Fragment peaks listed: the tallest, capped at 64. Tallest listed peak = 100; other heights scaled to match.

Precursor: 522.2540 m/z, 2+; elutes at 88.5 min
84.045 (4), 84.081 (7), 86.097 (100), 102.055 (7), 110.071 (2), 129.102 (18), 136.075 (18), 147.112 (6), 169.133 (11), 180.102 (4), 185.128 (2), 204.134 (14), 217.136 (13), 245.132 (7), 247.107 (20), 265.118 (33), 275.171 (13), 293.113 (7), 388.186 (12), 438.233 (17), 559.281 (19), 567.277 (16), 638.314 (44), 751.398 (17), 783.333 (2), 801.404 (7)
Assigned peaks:
y1 +K 147.112
y2 +G 204.134
y3 +A 275.171
y4 +Y 438.233
y5 +E 567.277
y6 +A 638.314
y7 +L 751.398
b2 +EY 293.113
y1-H2O 129.102
b3-H2O 388.186
a1 102.055
a2 265.118
LA internal 185.128
immonium E-H2O 84.045
immonium K-NH3 84.081
immonium L/I 86.097
immonium Y 136.075
Possible sequences:
1. EYLAEYAGK - 99%
PTMs: none; Molecular formula: C48H70N10O16; Calculated monoisotopic mass: 1042.4971 Da; Precursor error: -3.5 ppm; Bond coverage: 7 of 8; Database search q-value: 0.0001; Protein match: ferredoxin--NADP(+) reductase (fpr-II, Q88E22); Protein's organism: Pseudomonas putida; Neutral mass: 1042.493 Da; Residues whose order the peaks leave open: E1-Y2

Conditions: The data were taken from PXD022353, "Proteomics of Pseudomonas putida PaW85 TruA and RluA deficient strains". Source organism: Pseudomonas putida KT2440. Conditions of this sample: strain: PaW85 (KT2440 isogenic); material: whole cells; genotype: truA deletion; medium: M9 glucose + casamino acids; time: mid-log phase. Enzymatic digestion was performed using trypsin. Run on LTQ Orbitrap XL.